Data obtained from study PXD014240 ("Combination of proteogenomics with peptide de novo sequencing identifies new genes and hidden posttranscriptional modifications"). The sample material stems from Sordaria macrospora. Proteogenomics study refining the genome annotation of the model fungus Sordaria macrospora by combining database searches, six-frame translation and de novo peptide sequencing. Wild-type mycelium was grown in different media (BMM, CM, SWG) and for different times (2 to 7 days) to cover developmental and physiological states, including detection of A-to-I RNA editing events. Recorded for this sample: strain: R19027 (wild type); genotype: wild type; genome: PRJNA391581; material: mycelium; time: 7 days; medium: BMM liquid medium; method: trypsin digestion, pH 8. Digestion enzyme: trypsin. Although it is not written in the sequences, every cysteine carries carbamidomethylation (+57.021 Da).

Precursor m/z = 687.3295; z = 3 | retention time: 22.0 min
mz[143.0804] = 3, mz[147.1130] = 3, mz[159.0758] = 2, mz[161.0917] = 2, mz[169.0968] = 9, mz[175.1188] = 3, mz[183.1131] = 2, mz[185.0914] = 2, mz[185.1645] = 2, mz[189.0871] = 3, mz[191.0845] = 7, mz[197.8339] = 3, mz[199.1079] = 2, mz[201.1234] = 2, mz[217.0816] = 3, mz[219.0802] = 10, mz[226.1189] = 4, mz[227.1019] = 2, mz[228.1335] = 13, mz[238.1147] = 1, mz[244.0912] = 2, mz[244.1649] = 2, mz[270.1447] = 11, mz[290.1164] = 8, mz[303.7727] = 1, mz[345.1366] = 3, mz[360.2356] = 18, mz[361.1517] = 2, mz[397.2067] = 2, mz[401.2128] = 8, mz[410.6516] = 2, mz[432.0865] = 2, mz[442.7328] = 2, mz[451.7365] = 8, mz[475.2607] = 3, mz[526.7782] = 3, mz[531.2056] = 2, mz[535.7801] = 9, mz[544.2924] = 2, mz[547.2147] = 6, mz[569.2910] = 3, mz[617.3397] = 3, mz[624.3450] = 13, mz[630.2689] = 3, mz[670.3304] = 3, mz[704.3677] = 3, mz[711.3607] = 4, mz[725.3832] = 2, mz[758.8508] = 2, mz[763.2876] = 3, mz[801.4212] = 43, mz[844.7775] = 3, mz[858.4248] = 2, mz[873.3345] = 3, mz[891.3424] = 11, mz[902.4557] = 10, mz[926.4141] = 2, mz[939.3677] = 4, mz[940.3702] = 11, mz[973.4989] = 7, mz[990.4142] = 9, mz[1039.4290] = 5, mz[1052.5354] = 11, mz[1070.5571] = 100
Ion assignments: 143.0804 = int(AA); 159.0758 = int(SA); 169.0968 = int(PA); 175.1188 = y_1; 185.0914 = int(PS); 189.0871 = int(TD-CO); 191.0845 = a_2; 199.1079 = int(TP); 217.0816 = int(TD); 219.0802 = b_2; 226.1189 = b_3-CH4SO; 228.1335 = int(QV); 244.0912 = int(DQ); 270.1447 = int(PAT); 290.1164 = b_3; 345.1366 = int(TDQ); 360.2356 = y_3; 361.1517 = b_4; 401.2128 = y_8^2; 442.7328 = y_9-H2O^2; 451.7365 = y_9^2; 475.2607 = y_4; 526.7782 = y_11-H2O^2; 535.7801 = y_11^2; 547.2147 = b_6; 617.3397 = y_6; 704.3677 = y_7; 763.2876 = b_8; 801.4212 = y_8; 873.3345 = b_9-H2O; 891.3424 = b_9; 902.4557 = y_9; 926.4141 = b_10-CH4SO; 973.4989 = y_10; 990.4142 = b_10; 1052.5354 = y_11-H2O; 1070.5571 = y_11
First choice: M(+15.99)AAAGETDQVPATPSAAN(+0.98)GKR - 98%
Theoretical neutral mass: 2058.9640 Da | Precursor error: +1.3 ppm | Bond coverage: 15 of 20 | From protein: Histone acetyltransferase type B catalytic subunit (SMACR_08892, A0A8S9A613) | Species: Sordaria macrospora | Neutral mass: 2058.967 Da | Order not fixed by the main ion series: M1-A2, G5-E6, T7-D8, G19-K20